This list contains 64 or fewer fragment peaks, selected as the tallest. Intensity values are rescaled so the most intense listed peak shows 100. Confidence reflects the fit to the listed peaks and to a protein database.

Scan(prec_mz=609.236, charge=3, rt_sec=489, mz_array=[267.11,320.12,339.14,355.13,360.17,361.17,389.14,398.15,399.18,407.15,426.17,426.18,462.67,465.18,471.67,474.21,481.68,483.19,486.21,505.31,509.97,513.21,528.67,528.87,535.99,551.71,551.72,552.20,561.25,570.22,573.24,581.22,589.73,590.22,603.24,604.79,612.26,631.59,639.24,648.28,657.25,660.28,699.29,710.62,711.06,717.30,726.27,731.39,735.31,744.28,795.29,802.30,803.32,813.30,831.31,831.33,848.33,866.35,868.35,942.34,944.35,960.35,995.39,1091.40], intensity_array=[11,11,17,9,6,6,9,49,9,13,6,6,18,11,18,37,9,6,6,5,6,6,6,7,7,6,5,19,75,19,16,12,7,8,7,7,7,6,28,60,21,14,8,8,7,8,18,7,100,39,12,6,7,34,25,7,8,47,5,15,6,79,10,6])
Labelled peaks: y3 +HFG at 360.17, y5 +GG at 474.21, y6 +S at 561.25, y7 +S at 648.28, y8 +S at 735.31, y9 +M at 866.35, y10 +E at 995.39, b2 +HE at 267.11, b4 +ES at 483.19, b5 +S at 570.22, b6 +S at 657.25, b7 +S at 744.28, b8 +S at 831.31, b9 +E at 960.35, b10 +M at 1091.40, b16++ at 802.30, y4-H2O at 399.18, y8-H2O at 717.30, y9-H2O at 848.33, b4-H2O at 465.18, b5-H2O at 552.20, b6-H2O at 639.24, b6-H2O++ at 320.12, b7-H2O at 726.27, b8-H2O at 813.30, b8-H2O++ at 407.15, b9-H2O at 942.34, b9-H2O++ at 471.67, a8 at 803.32, parent-H2O+++ at 603.24, int(SGGH) at 339.14
ID: HEESSSSSEMSSSGGHFG
Reliability: 0.99
Chemical formula: C71H104N22O33S
Share of listed intensity explained: 72%
Bond coverage: 13 of 17
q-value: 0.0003
Measured neutral mass: 1824.686 Da
Stretches of unproven order: H1-E2, E3-S4, F17-G18

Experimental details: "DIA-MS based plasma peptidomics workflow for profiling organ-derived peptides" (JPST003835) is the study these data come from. Taxonomy: Mus musculus. Experimental condition: material: muscle; extract: endogenous peptide extract. A protease was not used on the sample before the peptides were measured. The spectra were recorded on timsTOF HT.